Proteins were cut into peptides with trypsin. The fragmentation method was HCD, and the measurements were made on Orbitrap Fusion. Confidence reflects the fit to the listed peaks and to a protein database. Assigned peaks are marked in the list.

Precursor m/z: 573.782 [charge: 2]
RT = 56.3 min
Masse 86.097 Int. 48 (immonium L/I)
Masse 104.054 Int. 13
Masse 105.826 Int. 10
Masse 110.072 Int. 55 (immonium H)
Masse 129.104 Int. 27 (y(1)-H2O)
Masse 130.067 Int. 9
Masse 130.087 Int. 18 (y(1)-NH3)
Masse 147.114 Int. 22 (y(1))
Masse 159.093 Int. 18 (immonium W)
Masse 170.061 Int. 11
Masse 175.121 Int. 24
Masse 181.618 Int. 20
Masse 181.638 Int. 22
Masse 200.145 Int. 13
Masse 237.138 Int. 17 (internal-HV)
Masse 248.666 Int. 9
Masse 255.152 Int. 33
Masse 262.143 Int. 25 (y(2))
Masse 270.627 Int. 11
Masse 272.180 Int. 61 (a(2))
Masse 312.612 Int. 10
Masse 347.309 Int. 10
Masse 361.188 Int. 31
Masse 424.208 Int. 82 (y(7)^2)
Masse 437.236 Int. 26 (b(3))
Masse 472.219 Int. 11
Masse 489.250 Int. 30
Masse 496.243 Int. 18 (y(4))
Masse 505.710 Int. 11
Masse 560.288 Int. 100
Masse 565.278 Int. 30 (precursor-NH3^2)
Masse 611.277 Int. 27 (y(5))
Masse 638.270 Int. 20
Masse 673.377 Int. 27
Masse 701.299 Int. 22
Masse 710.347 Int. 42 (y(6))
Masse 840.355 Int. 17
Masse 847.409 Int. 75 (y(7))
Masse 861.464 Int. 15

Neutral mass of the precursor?
Multiplying (m/z − 1.00728) by 2 gives a neutral mass of 1145.549 Da.

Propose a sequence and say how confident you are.
#1 WIHVDSFDK 0.99

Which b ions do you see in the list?
b3.

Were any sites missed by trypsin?
No, none.

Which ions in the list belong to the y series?
y1, y2, y4, y5, y6 and y7.